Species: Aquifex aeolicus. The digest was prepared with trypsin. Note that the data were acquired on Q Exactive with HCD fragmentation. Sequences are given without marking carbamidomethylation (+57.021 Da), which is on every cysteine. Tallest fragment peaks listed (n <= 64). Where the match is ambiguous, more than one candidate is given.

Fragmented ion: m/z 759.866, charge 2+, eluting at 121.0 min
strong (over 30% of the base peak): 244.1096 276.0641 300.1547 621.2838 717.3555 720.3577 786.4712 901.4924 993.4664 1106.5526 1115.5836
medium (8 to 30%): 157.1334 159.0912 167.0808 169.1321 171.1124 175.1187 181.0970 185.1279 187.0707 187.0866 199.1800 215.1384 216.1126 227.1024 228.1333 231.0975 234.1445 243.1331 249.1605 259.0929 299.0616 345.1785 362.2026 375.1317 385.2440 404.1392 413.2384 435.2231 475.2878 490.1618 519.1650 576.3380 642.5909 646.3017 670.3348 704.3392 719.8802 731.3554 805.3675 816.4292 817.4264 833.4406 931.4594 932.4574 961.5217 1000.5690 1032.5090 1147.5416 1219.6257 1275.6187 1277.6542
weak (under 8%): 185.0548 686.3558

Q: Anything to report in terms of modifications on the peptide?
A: Nope.

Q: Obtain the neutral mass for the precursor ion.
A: 1517.717 Da = 2 × (m/z − 1.00728).

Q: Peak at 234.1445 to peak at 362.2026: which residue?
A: The difference is 128.0581, which corresponds to glutamine (Q), residue mass 128.0586.

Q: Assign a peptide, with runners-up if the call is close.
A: GWCDVDPITLQSK
Estimated confidence: near certain

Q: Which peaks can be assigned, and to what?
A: 159.0912 is W immonium; 216.1126 is a2; 234.1445 is y2; 244.1096 is b2; 345.1785 is y3-NH3; 362.2026 is y3; 375.1317 is internal CDV; 404.1392 is b3; 475.2878 is y4; 490.1618 is internal CDVD; 519.1650 is b4; 576.3380 is y5; 731.3554 is y12^2+; 786.4712 is y7; 901.4924 is y8; 1000.5690 is y9; 1115.5836 is y10; 1275.6187 is y11